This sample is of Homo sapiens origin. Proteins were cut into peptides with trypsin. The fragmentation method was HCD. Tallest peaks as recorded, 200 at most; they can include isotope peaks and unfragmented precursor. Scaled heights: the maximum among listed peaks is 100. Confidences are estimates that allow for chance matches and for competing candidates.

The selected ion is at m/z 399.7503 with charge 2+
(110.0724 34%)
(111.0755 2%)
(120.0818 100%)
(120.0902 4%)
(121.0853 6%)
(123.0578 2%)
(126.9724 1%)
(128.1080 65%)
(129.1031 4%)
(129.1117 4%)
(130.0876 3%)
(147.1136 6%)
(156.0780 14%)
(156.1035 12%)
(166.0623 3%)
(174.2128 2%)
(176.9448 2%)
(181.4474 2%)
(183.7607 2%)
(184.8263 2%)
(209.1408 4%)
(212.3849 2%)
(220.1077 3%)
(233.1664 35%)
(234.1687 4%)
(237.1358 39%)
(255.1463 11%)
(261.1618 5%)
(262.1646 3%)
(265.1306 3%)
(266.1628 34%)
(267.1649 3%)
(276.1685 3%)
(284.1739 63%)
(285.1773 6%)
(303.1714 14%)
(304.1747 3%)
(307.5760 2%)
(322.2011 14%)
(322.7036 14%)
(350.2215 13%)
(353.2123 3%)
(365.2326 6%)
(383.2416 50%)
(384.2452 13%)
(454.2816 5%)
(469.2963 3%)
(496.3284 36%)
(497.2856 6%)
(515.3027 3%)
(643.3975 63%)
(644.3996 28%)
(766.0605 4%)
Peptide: [+42.0106]-LFIVHK
Reliability: 75%
Could also be: [+42.0106]-LFLVHK, probability 15%; [+42.0106]-IFLVHK, probability 5%
I/L variants: identical fragment masses.
Observed mass: 797.486 Da
Matched peaks, assuming the first: 147.1136 [y1] | 284.1739 [y2] | 383.2416 [y3] | 496.3284 [y4] | 643.3975 [y5] | 322.2011 [y5^2+] | 156.1035 [b1] | 303.1714 [b2] | 129.1031 [y1-H2O] | 130.0876 [y1-NH3] | 266.1628 [y2-H2O] | 365.2326 [y3-H2O] | 128.1080 [a1] | 209.1408 [internal VH-CO] | 233.1664 [internal FI-CO] | 237.1358 [internal VH] | 261.1618 [internal FI] | 350.2215 [internal IVH] | 110.0724 [imm H] | 120.0818 [imm F] | 111.0755 [imm H isotope] | 121.0853 [imm F isotope] | 129.1117 [a1 isotope] | 234.1687 [internal FI-CO isotope] | 267.1649 [y2-H2O isotope] | 285.1773 [y2 isotope] | 304.1747 [b2 isotope] | 384.2452 [y3 isotope] | 644.3996 [y5 isotope]